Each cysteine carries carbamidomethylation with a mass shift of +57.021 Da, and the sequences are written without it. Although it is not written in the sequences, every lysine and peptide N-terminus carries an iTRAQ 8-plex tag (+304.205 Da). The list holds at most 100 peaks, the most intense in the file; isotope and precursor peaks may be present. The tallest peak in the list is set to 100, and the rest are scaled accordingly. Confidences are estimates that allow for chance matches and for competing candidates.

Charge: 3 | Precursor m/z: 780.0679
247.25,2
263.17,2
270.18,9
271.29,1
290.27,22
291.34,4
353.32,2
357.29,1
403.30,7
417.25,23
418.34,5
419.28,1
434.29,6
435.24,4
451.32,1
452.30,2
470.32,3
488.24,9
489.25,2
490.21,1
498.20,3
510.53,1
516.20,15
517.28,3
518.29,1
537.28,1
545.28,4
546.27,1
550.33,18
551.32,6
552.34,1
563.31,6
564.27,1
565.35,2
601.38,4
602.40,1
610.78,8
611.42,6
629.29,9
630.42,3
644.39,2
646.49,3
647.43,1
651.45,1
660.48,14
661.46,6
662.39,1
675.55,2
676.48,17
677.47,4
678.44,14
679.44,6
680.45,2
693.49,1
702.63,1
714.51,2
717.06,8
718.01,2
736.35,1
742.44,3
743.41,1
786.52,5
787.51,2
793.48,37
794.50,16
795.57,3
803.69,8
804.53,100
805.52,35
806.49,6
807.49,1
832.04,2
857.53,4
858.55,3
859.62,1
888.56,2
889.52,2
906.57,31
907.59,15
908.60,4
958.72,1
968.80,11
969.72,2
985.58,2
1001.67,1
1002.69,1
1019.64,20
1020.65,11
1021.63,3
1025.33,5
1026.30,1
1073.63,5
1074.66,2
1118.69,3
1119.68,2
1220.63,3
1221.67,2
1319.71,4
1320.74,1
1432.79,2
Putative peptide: EEIQPGDM(ox)VIIDQFIDR, probability 99%
PTMs: oxidation on M8
Molecular formula: C95[13C]7H164N25[15N]O34S
Calculated mass: 2337.1829 Da
Explained intensity: 69%
Backbone bonds with an ion: 13 of 16
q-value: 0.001
Protein: S-methyl-5'-thioadenosine phosphorylase (Mtap, A0A0G2K583)
Peaks accounted for:
mz,ion
290.27,y2
403.30,y3
434.29,b1
545.28,b2-H2O
546.27,b2-H2O iso1
550.33,y4
551.32,y4 iso1
563.31,b2
564.27,b2 iso1
610.78,b8++
660.48,b9++ or y5-H2O
676.48,b3
677.47,b3 iso1
678.44,y5
679.44,y5 iso1
717.06,b10++
786.52,b4-H2O
787.51,b4-H2O iso1
793.48,y6
794.50,y6 iso1
804.53,b4
805.52,b4 iso1
906.57,y7
907.59,y7 iso1
968.80,b14++
1019.64,y8
1020.65,y8 iso1
1025.33,b15++
1073.63,b7
1074.66,b7 iso1
1118.69,y9
1119.68,y9 iso1
1220.63,b8
1221.67,b8 iso1
1319.71,b9
1320.74,b9 iso1
1432.79,b10

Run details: Taxon: Rattus rattus. Recorded for this sample: material: INS-1E insulinoma cells; strain: INS-1E. Proteins were subjected to digestion with trypsin. MS instrument: LTQ Orbitrap Velos | fragmentation: CID. Fragment masses are of low resolution, good to about 0.5 m/z.